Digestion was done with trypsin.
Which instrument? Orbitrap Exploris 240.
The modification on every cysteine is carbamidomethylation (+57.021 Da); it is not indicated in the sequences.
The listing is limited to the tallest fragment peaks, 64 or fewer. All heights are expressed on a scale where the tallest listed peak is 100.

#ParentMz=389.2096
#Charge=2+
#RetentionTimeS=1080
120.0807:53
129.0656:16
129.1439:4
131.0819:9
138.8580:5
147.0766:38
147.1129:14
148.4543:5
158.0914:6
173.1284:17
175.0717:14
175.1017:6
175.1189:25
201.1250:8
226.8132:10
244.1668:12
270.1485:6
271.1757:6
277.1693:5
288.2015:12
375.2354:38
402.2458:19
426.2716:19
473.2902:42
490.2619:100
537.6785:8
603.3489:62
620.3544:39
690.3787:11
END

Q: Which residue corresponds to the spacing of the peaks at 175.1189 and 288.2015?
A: The interval measures 113.0826 and matches leucine or isoleucine (L/I), residue mass 113.0841.

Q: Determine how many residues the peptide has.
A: Peptide length = 7 residues.

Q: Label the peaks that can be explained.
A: y(1) at 175.1189, y(2) at 288.2015, y(3) at 375.2354, y(4) at 490.2619, y(5) at 603.3489, y(6) at 690.3787, b(2) at 175.0717, y(1)-NH3 at 158.0914, y(2)-NH3 at 271.1757, b(3)-H2O at 270.1485, a(2) at 147.0766, internal-SL-CO at 173.1284, internal-SL at 201.1250

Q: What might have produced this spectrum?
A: SSLDSLR [99%]